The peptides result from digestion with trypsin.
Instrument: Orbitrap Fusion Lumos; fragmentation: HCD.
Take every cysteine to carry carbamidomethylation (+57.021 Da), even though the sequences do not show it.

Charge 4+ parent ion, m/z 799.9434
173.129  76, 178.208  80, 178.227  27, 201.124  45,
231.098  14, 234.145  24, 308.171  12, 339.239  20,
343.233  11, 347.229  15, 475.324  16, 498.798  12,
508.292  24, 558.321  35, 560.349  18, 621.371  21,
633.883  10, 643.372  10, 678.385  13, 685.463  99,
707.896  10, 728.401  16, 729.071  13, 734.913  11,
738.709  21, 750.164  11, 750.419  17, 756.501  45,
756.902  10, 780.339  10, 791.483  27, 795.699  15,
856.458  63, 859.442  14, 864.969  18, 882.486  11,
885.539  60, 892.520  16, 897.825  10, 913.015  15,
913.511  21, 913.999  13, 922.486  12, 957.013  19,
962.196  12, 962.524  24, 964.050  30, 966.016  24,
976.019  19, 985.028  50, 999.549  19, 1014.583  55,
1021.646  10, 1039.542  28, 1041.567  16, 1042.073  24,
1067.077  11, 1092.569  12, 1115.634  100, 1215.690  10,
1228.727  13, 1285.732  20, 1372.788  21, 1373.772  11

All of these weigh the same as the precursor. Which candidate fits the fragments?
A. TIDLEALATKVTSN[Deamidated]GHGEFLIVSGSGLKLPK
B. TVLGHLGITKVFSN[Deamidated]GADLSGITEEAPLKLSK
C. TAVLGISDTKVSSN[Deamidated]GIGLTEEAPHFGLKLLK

(B)

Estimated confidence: 0.99
Matched peaks:
234.145	y2
347.229	y3
475.324	y4
685.463	y6
343.233	y6^2+
756.501	y7
885.539	y8
1014.583	y9
1115.634	y10
558.321	y10^2+
1228.727	y11
1285.732	y12
643.372	y12^2+
1372.788	y13
864.969	y17^2+
922.486	y18^2+
966.016	y19^2+
1039.542	y20^2+
999.549	y29^3+
201.124	b2
508.292	b5
621.371	b6
791.483	b8
892.520	b9
560.349	b11^2+
633.883	b12^2+
734.913	b14^2+
856.458	b17^2+
985.028	b20^2+
1041.567	b21^2+
728.401	b22^3+
498.798	y9-18^2+
976.019	b20-18^2+
173.129	a2
231.098	int TE
308.171	int LGH
339.239	int PLK
1042.073	b21^2+ M+1